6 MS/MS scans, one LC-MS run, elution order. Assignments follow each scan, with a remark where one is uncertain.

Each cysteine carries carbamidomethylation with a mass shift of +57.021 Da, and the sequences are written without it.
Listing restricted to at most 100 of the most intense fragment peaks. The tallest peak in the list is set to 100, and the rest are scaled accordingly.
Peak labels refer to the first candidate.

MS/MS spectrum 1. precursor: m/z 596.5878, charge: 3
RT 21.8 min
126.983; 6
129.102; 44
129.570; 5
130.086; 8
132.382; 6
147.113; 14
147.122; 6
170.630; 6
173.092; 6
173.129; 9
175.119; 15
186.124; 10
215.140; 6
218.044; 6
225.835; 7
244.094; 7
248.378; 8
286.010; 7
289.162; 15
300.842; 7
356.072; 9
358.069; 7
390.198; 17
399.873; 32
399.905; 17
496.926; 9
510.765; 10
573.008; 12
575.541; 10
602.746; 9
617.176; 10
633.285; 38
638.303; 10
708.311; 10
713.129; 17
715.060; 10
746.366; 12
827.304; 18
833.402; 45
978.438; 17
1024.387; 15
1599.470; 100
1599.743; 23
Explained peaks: 129.102 y1-H2O, 130.086 y1-NH3, 147.113 y1, 173.092 a2, 390.198 y3, 633.285 y5, 746.366 y6, 827.304 b7, 833.402 y7, 1024.387 b9-H2O
Assignment: AEEHDNMQSINENEK
Chance of being right: 90%
Also possible: none close

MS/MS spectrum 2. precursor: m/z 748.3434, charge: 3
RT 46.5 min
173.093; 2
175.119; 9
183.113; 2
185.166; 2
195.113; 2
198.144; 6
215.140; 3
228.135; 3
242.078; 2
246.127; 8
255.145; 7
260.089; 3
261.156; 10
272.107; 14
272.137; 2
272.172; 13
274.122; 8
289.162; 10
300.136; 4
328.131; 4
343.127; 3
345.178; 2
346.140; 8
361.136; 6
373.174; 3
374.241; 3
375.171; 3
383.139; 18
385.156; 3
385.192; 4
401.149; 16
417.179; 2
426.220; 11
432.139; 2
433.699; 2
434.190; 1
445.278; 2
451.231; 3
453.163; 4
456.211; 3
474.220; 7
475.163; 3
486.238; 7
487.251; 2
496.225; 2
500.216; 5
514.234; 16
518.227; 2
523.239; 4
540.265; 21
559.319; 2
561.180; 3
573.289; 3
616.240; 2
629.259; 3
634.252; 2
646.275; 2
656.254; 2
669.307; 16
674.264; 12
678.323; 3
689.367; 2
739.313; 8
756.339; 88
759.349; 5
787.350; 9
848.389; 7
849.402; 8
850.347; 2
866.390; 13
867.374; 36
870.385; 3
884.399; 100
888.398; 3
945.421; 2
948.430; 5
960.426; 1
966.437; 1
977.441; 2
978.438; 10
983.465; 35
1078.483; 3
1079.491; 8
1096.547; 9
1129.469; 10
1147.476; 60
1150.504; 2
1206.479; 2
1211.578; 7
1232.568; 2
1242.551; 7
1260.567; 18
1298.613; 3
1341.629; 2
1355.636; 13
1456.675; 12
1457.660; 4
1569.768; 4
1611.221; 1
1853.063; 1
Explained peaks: none
Assignment: none found

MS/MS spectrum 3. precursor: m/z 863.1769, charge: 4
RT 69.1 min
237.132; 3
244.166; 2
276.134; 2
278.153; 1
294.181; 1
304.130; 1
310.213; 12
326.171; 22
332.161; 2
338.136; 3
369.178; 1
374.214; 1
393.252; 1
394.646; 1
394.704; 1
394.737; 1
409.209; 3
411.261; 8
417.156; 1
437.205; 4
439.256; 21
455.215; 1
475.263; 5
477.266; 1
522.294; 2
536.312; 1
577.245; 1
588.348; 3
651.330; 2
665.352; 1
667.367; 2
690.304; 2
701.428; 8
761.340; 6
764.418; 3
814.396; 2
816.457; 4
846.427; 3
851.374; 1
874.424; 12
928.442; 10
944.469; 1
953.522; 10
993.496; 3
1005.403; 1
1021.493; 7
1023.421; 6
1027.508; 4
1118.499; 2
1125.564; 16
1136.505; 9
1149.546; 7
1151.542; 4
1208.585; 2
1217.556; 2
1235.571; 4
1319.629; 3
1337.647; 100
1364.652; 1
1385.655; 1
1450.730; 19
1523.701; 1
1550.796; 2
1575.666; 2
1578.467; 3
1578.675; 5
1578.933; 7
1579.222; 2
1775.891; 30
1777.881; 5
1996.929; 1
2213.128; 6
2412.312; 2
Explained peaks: none
Assignment: no peptide assigned

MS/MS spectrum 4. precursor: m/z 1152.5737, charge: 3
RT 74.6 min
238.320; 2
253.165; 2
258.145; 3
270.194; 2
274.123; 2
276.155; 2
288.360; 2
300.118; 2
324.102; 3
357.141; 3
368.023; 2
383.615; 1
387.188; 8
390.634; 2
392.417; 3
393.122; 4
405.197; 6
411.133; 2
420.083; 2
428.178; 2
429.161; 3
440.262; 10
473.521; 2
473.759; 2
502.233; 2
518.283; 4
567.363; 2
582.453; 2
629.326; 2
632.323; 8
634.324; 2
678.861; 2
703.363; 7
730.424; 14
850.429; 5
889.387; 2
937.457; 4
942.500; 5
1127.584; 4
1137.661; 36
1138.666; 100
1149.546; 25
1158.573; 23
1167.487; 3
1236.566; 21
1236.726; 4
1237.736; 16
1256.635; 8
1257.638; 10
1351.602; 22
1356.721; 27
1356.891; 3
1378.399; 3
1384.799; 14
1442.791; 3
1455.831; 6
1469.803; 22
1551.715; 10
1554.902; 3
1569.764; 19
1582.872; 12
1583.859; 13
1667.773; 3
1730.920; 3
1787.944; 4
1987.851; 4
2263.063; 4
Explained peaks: none
Assignment: unassigned
Part of the spectrum fits: TVTDTGFTLLEALDKMEPPAR [z=2] - 440.262 y4, 1127.584 y10, 1256.635 y11, 1730.920 y15, 1787.944 y16

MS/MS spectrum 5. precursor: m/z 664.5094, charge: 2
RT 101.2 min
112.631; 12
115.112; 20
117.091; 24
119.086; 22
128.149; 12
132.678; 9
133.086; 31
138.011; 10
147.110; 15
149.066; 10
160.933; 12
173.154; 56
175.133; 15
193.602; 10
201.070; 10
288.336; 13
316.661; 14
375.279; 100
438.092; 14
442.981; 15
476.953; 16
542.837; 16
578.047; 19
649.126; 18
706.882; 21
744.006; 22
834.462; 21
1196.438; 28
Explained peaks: none
Assignment: unknown

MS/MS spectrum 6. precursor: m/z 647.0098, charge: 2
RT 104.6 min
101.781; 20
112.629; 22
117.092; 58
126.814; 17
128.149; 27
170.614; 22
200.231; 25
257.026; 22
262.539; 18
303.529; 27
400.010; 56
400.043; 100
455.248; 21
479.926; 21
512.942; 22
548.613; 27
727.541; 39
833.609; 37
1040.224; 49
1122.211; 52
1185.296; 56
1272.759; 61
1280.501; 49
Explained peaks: none
Assignment: none found

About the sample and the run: Derived from Schistosoma mansoni. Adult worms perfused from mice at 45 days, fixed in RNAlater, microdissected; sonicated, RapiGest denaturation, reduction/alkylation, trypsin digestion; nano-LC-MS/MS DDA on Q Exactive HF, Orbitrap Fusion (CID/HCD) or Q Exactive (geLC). The sample: material: esophageal fragment; time: adult, 45 days after mouse infection. Digestion protease: trypsin.